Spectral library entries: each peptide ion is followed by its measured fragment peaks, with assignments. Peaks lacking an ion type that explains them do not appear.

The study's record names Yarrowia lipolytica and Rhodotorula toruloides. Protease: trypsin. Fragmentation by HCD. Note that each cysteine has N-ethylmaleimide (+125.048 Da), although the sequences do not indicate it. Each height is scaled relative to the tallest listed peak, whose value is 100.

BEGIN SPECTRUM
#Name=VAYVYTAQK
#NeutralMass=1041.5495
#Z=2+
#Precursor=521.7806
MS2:
129.101  5 (y1-H2O)
130.085  3 (y1-NH3)
136.075  53 (immonium Y)
143.117  44 (a2)
147.112  5 (y1)
171.112  39 (b2)
200.102  2 (internal AQ)
207.111  5 (internal AY-CO)
235.107  3 (internal AY)
235.143  32 (internal YV-CO)
257.160  3 (y2-H2O)
258.144  4 (y2-NH3)
263.138  15 (internal YV)
265.117  2 (internal YT)
275.170  8 (y2)
301.150  2 (internal TAQ)
334.175  25 (b3)
346.207  10 (y3)
405.249  5 (a4)
428.216  1 (y7-NH3²⁺)
433.243  3 (b4)
435.226  1 (internal VYTA)
436.728  8 (y7²⁺)
447.255  16 (y4)
464.212  3 (internal YTAQ)
497.240  1 (internal AYVY)
592.306  3 (y5-H2O)
593.292  1 (y5-NH3)
610.318  91 (y5)
709.387  55 (y6)
854.440  2 (y7-H2O)
855.419  2 (y7-NH3)
872.449  100 (y7)
925.479  1 (y8-H2O)
943.485  46 (y8)
END SPECTRUM
Assignment confidence: high

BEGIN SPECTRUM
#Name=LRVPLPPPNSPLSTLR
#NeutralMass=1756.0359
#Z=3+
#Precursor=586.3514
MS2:
175.119  7 (y1)
183.149  4 (internal PL-CO)
211.144  3 (internal PL)
309.157  4 (internal PPN)
338.730  26 (b6²⁺)
343.714  8 (y6²⁺)
369.262  3 (b3)
387.256  19 (b7²⁺)
476.284  6 (y4)
492.781  3 (y9²⁺)
532.798  4 (y10-NH3²⁺)
536.322  5 (b10²⁺)
541.306  26 (y10²⁺)
551.406  12 (a5)
579.401  100 (b5)
580.827  3 (y11-H2O²⁺)
581.323  4 (y11-NH3²⁺)
589.371  3 (y5)
589.833  41 (y11²⁺)
676.455  12 (b6)
686.423  23 (y6)
773.456  13 (y7)
887.500  11 (y8)
966.541  5 (y9-H2O)
967.524  5 (y9-NH3)
984.554  56 (y9)
1064.585  5 (y10-NH3)
1081.604  36 (y10)
END SPECTRUM
Assignment confidence: high

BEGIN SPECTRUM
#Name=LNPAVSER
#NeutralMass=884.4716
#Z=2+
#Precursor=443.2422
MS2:
141.101  8 (internal PA-CO)
158.091  1 (y1-NH3)
169.097  10 (internal PA)
175.118  8 (y1)
200.139  6 (a2)
211.107  14 (b2-NH3)
212.102  1 (internal NP)
228.133  20 (b2)
268.166  3 (internal PAV)
283.139  1 (internal NPA)
304.161  1 (y2)
308.159  2 (b3-NH3)
329.679  86 (y6²⁺)
374.166  2 (y3-NH3)
379.198  2 (b4-NH3)
386.697  4 (y7²⁺)
391.193  12 (y3)
434.235  2 (prec-H2O²⁺)
434.729  2 (prec-NH3²⁺)
490.261  23 (y4)
561.298  22 (y5)
640.344  1 (y6-H2O)
658.350  100 (y6)
END SPECTRUM
Assignment confidence: high

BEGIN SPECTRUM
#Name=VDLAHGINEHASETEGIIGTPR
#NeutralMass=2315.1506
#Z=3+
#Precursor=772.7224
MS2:
110.071  28 (immonium H)
215.102  7 (b2)
272.171  10 (y2)
328.186  23 (b3)
399.223  8 (b4)
430.240  34 (y4)
508.285  17 (a5)
536.280  19 (b5)
543.324  38 (y5)
543.770  60 (b10²⁺)
579.287  47 (b11²⁺)
613.799  10 (b12-H2O²⁺)
622.804  22 (b12²⁺)
656.408  15 (y6)
663.662  14 (y19³⁺)
678.322  10 (b13-H2O²⁺)
684.351  17 (y13²⁺)
687.326  38 (b13²⁺)
701.359  47 (y20³⁺)
713.430  58 (y7)
728.845  20 (b14-H2O²⁺)
737.850  19 (b14²⁺)
739.702  20 (y21³⁺)
766.720  95 (prec-H2O³⁺)
793.363  19 (b15-H2O²⁺)
802.371  33 (b15²⁺)
805.884  9 (y15²⁺)
830.880  42 (b16²⁺)
842.473  41 (y8)
862.427  8 (y16²⁺)
881.939  12 (y17-H2O²⁺)
887.421  23 (b17²⁺)
890.944  85 (y17²⁺)
943.519  50 (y9)
943.964  16 (b18²⁺)
949.472  32 (b9)
959.473  100 (y18²⁺)
994.991  34 (y19²⁺)
1051.539  11 (y20²⁺)
1072.564  23 (y10)
1086.528  7 (b10)
1159.592  98 (y11)
1230.630  58 (y12)
END SPECTRUM
Assignment confidence: high

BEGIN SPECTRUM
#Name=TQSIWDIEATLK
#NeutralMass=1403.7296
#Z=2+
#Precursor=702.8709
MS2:
129.102  5 (y1-H2O)
147.111  6 (y1)
201.122  7 (internal SI)
213.086  5 (b2-NH3)
230.112  46 (b2)
260.196  6 (y2)
299.134  19 (b3-H2O)
300.119  7 (b3-NH3)
317.144  18 (b3)
361.243  5 (y3)
412.218  14 (b4-H2O)
432.277  4 (y4)
561.322  7 (y5)
579.309  5 (y10-H2O²⁺)
674.402  7 (y6)
693.857  19 (prec-H2O²⁺)
789.432  22 (y7)
975.511  67 (y8)
1088.596  18 (y9)
1157.623  5 (y10-H2O)
1175.627  100 (y10)
END SPECTRUM
Assignment confidence: high